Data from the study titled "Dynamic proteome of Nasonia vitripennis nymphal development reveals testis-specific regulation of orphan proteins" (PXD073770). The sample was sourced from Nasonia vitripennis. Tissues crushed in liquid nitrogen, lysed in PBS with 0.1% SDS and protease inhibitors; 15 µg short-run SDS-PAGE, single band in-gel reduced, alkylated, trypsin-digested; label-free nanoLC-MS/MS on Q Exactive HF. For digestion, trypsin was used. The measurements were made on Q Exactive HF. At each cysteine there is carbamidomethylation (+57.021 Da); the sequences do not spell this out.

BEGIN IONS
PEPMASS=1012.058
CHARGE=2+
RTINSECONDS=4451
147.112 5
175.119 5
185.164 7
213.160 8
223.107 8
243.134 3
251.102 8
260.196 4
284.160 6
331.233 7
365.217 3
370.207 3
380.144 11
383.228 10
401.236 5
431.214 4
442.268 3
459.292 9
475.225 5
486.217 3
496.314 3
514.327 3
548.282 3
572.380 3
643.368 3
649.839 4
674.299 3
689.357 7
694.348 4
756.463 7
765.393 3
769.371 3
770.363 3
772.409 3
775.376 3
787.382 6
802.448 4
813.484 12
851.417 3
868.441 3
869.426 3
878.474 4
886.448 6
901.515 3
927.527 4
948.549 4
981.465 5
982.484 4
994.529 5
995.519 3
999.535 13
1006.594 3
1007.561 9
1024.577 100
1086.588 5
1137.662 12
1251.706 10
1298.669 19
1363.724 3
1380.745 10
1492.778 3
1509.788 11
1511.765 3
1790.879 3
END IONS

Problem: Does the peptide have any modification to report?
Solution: Negative.

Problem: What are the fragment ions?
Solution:
  147.112 y1 +K
  260.196 y2 +L
  331.233 y3 +A
  459.292 y4 +Q
  572.380 y5 +I
  756.463 y7 +PS
  813.484 y8 +G
  927.527 y9 +N
  1024.577 y10 +P
  1137.662 y11 +L
  1251.706 y12 +N
  1380.745 y13 +E
  1509.788 y14 +E
  213.160 b2 +VI
  401.236 b4 +ST
  514.327 b5 +L
  643.368 b6 +E
  772.409 b7 +E
  886.448 b8 +N
  999.535 b9 +L
  442.268 y4-NH3
  1007.561 y10-NH3
  1363.724 y13-NH3
  1492.778 y14-NH3
  383.228 b4-H2O
  496.314 b5-H2O
  868.441 b8-H2O
  869.426 b8-NH3
  185.164 a2
  243.134 LE internal
  431.214 STLE internal
  486.217 LEEN internal

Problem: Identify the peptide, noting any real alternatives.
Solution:
#1 VISTLEENLPNGPSIQALK, probability 0.99

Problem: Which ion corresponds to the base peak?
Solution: m/z 1024.577 is assigned as y10, that is, the last 10 residues (PNGPSIQALK), charge 1+.

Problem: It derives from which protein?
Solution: Leucine-rich PPR motif-containing protein, mitochondrial (A0A7M7LV84), residues 1308 to 1326.

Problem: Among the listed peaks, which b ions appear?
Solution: b2, b4, b5, b6, b7, b8 and b9.